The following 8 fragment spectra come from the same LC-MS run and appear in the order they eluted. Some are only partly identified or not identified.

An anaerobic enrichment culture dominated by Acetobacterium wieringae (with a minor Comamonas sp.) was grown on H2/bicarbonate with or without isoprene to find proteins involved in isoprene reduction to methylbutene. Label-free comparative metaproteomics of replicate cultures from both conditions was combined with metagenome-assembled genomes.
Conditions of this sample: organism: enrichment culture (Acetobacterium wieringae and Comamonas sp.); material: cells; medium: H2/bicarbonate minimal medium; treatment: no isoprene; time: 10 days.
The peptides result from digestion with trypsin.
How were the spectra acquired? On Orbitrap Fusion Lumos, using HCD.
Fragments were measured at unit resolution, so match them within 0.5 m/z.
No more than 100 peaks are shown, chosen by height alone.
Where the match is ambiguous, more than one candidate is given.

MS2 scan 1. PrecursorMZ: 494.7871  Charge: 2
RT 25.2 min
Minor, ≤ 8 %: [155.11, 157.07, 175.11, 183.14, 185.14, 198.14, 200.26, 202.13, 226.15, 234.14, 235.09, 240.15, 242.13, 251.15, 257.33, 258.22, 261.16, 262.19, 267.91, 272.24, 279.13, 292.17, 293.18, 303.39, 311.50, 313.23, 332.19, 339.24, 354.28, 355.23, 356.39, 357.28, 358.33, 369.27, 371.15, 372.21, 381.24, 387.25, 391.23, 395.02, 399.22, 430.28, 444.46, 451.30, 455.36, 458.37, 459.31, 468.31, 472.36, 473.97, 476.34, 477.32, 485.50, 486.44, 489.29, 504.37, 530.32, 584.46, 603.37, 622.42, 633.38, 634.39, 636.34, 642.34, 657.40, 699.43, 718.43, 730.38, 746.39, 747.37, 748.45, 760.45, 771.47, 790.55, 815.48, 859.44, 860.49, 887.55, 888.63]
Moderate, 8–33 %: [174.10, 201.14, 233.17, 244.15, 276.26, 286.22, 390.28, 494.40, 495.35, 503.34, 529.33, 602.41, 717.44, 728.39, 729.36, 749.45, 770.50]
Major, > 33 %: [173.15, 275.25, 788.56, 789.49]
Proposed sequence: TVADVLN[Deamidated]KK, firm, 98%
Order not shown by the fragments: none
Labelled peaks:
y2: 275.25
y3: 390.28
y4: 503.34
y5: 602.41
y6: 717.44
y7: 788.56
y8: 887.55
b2: 201.14
b3: 272.24
b4: 387.25
y3-18: 372.21
y7-18: 770.50
b2-18: 183.14
b4-18: 369.27
b5-18: 468.31
a2: 173.15
a3: 244.15
y3 isotope: 391.23
y4 isotope: 504.37
y5 isotope: 603.37
y6 isotope: 718.43
y7 isotope: 789.49

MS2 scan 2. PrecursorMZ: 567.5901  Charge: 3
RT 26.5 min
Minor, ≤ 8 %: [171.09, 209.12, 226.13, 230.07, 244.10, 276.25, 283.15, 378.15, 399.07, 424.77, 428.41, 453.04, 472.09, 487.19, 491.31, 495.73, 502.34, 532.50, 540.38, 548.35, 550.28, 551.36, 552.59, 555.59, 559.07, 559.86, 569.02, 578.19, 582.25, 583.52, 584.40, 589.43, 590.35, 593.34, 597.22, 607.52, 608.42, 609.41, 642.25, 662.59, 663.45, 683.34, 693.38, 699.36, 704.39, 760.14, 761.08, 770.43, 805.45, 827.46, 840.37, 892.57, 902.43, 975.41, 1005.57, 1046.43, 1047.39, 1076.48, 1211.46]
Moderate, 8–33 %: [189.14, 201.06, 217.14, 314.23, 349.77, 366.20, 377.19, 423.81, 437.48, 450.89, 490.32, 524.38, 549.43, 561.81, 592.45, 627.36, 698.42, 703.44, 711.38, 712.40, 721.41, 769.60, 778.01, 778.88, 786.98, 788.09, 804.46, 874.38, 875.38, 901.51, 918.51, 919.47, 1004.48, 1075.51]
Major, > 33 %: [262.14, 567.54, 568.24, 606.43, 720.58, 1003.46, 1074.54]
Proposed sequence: YFRDEYEAHIN[Deamidated]DK, firm, 99%
Order not shown by the fragments: F2-D4
Labelled peaks:
y2: 262.14
y3: 377.19
y3^2+: 189.14
y4: 490.32
y5: 627.36
y5^2+: 314.23
y6: 698.42
y6^2+: 349.77
y7: 827.46
y8^2+: 495.73
y12^2+: 769.60
b4: 582.25
b5: 711.38
b6: 874.38
b7: 1003.46
b7^2+: 502.34
b8: 1074.54
b9: 1211.46
b9^2+: 606.43
b11^2+: 720.58
b12^2+: 778.01
b5-18: 693.38
a2: 283.15
a5: 683.34
parent-18^3+: 561.81
y4 isotope: 491.31
b5 isotope: 712.40
b7 isotope: 1004.48
b8 isotope: 1075.51

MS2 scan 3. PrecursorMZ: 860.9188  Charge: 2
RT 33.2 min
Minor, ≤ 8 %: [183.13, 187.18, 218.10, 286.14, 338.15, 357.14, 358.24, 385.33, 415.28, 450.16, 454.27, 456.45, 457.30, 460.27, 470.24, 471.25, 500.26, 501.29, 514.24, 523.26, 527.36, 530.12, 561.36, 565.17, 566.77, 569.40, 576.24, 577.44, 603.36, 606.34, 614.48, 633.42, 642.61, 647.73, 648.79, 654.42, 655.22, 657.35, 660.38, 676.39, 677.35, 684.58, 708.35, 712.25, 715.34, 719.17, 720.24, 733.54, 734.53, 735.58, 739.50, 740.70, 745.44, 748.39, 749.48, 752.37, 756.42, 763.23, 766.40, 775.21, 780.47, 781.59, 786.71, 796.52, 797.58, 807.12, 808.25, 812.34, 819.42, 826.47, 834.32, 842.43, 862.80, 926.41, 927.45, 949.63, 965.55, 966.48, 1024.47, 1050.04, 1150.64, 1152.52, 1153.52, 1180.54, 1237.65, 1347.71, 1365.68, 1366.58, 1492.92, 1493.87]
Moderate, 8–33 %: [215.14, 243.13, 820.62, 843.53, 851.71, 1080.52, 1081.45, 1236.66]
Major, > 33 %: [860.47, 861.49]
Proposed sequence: EIIEGVN[Deamidated]GTMDTVVDK, good, 90%
Order not shown by the fragments: E1-I2, G5-V6, G8-M10, V13-K16
Labelled peaks:
y4: 460.27
y5: 561.36
y6: 676.39
y9: 965.55
y10: 1080.52
y12: 1236.66
y13: 1365.68
b2: 243.13
b7: 756.42
b3-18: 338.15
a2: 215.14
a4: 457.30
a5: 514.24
parent-18^2+: 851.71
y9 isotope: 966.48
y10 isotope: 1081.45
y12 isotope: 1237.65
y13 isotope: 1366.58

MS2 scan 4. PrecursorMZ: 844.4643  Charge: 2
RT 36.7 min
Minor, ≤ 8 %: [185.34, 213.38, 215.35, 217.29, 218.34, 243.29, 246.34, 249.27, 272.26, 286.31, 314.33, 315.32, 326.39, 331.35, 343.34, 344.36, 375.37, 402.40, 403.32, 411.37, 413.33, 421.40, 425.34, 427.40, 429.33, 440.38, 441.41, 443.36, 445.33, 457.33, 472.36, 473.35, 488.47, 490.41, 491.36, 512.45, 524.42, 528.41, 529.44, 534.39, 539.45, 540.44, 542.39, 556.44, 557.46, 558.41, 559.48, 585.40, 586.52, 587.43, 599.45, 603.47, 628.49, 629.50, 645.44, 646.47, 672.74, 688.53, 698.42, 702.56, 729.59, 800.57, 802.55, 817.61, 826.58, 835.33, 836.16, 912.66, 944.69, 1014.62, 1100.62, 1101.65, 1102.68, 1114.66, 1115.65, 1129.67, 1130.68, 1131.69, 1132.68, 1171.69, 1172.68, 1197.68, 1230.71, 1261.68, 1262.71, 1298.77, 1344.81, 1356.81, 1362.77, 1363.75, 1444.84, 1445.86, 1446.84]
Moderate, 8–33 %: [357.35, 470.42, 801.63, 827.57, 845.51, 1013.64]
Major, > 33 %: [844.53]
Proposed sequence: VLLTM[Oxidation]TPVDVIN[Deamidated]EVK, firm, 99%
Order not shown by the fragments: V1-L2, P7-V8, V14-K15
Labelled peaks:
y2: 246.34
y3: 375.37
y4: 490.41
y5: 603.47
y6: 702.56
y7: 817.61
y9: 1013.64
y10: 1114.66
y11: 1261.68
y12: 1362.77
b2: 213.38
b3: 326.39
b4: 427.40
y3-18: 357.35
y4-18: 472.36
y7-17: 800.57
y12-18: 1344.81
b5-18: 556.44
a2: 185.34
y4 isotope: 491.36
y9 isotope: 1014.62
y10 isotope: 1115.65
y11 isotope: 1262.71
y12 isotope: 1363.75

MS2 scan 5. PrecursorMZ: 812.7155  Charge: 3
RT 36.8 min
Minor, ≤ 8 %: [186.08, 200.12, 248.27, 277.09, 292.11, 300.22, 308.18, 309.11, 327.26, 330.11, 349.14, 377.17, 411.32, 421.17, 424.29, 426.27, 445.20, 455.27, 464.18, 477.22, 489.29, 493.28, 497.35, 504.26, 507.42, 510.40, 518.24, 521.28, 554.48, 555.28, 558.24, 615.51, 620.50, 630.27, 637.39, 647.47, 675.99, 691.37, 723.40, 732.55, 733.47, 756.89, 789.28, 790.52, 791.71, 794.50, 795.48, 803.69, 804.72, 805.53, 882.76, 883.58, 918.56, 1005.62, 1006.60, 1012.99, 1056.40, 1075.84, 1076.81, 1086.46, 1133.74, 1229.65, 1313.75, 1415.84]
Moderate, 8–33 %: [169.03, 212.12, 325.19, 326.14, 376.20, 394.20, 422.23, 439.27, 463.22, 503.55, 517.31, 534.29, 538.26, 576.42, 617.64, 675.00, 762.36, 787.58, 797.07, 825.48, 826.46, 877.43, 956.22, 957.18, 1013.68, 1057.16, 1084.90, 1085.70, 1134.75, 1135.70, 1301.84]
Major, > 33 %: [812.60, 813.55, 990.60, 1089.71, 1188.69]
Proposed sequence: APVGSIFDGEN[Deamidated]DLDAFEEPTRR, good, 85%
Order not shown by the fragments: D8-G9, D12-D14, A15-R22
Labelled peaks:
y8: 1005.62
y8^2+: 503.55
y11^2+: 675.00
y12^2+: 732.55
y13^2+: 797.07
y15^2+: 882.76
y16^2+: 956.22
y17^2+: 1012.99
y18^2+: 1056.40
y19^2+: 1084.90
y20^2+: 1134.75
y20^3+: 756.89
y21^3+: 789.28
b2: 169.03
b4: 325.19
b6-18: 507.42
a6: 497.35
y6 or b8: 787.58
y14^2+ or b16^2+: 825.48

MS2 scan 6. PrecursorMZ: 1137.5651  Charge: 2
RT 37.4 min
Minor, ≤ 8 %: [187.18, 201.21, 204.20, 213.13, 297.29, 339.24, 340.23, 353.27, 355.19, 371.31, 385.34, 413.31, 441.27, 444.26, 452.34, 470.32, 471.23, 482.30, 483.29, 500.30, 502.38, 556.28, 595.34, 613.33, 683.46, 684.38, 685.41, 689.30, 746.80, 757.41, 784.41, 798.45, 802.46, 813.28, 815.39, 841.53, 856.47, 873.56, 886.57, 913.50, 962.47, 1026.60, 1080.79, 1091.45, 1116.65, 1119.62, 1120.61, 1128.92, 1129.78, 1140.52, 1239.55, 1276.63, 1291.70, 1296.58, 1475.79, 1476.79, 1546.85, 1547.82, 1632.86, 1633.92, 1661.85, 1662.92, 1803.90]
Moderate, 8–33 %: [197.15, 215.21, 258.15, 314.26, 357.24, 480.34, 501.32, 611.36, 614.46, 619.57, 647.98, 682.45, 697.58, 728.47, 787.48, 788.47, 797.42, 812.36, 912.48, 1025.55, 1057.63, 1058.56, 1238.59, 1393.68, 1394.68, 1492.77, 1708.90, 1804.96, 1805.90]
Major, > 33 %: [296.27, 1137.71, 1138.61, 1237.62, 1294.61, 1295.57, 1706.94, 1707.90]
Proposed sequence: [Carbamyl]-AKEQLDAGADYLDLNIGPAEK, speculative, 35%
Labelled peaks:
y4: 444.26
y5: 501.32
y6: 614.46
y8: 841.53
y14: 1475.79
y16: 1661.85
y20^2+: 1080.79
b4: 500.30
b5: 613.33
b8: 856.47
y2-18: 258.15
b3-17: 355.19
b4-18: 482.30
b5-18: 595.34
b10-17: 1025.55
a2: 215.21
a15: 1632.86
y7 or b6: 728.47
y5 isotope: 502.38
b10-17 isotope: 1026.60
y14 isotope: 1476.79
y16 isotope: 1662.92

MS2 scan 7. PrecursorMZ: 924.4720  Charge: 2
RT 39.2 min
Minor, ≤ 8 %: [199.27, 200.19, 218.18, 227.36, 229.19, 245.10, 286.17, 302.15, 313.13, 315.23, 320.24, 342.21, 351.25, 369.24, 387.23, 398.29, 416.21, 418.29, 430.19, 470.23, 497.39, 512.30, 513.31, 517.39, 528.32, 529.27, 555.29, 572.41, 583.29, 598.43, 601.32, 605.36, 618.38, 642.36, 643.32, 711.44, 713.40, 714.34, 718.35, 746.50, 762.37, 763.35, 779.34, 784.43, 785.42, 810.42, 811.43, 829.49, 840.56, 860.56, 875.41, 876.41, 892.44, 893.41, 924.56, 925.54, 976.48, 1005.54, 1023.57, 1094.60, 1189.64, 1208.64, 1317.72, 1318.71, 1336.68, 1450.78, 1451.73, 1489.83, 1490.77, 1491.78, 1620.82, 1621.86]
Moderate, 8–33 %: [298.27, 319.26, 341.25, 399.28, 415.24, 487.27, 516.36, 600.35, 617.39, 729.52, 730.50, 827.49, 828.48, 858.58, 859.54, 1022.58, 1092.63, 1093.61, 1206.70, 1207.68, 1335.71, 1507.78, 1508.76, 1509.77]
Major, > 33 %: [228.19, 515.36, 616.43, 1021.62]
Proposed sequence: [Carbamyl]-AILGDENAYELTPVTAK, good, 90%
Order not shown by the fragments: A1-I2, A16-K17
Labelled peaks:
y2: 218.18
y3: 319.26
y4: 418.29
y5: 515.36
y6: 616.43
y7: 729.52
y8: 858.58
y9: 1021.62
y10: 1092.63
y11: 1206.70
y12: 1335.71
y13: 1450.78
y14: 1507.78
y15: 1620.82
b2: 228.19
b3: 341.25
b4: 398.29
b5: 513.31
b6: 642.36
b8: 827.49
y3-17: 302.15
y5-18: 497.39
y6-18: 598.43
y7-18: 711.44
y8-18: 840.56
y11-17: 1189.64
y12-18: 1317.72
y12-17: 1318.71
y14-18: 1489.83
y14-17: 1490.77
b8-17: 810.42
y5 isotope: 516.36
y6 isotope: 617.39
b6 isotope: 643.32
y7 isotope: 730.50
b8-17 isotope: 811.43
b8 isotope: 828.48
y8 isotope: 859.54
y9 isotope: 1022.58
y10 isotope: 1093.61
y11 isotope: 1207.68
y12 isotope: 1336.68
y13 isotope: 1451.73
y14-17 isotope: 1491.78
y14 isotope: 1508.76
y15 isotope: 1621.86

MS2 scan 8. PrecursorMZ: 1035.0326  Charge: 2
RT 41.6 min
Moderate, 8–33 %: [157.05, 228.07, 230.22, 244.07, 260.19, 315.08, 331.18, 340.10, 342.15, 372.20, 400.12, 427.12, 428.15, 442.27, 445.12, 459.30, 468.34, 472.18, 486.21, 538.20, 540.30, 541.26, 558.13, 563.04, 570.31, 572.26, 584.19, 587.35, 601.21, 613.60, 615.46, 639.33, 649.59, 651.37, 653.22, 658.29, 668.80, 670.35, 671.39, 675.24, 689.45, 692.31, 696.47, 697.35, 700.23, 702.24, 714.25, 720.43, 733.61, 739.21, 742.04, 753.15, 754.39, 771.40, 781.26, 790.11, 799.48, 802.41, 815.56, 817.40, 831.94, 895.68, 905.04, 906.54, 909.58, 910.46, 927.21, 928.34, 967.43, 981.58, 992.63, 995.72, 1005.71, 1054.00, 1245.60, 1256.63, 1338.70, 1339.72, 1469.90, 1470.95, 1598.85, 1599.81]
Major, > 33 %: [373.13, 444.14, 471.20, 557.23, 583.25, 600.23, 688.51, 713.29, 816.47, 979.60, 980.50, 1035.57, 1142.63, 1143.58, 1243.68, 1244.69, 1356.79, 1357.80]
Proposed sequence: [Carbamyl]-LANEELLTYYQTQQALK, fair, 75%
Labelled peaks:
y2: 260.19
y3: 331.18
y4: 459.30
y5: 587.35
y6: 688.51
y7: 816.47
y8: 979.60
y9: 1142.63
y10: 1243.68
y11: 1356.79
y12: 1469.90
y13: 1598.85
b1: 157.05
b2: 228.07
b3: 342.15
b4: 471.20
b5: 600.23
b6: 713.29
y4-17: 442.27
y6-17: 671.39
y7-17: 799.48
y11-17: 1339.72
b5-17: 583.25
b8-18: 909.58
a5: 572.26
b4 isotope: 472.18
b5-17 isotope: 584.19
b5 isotope: 601.21
b6 isotope: 714.25
y8 isotope: 980.50
y9 isotope: 1143.58
y10 isotope: 1244.69
y11 isotope: 1357.80
y12 isotope: 1470.95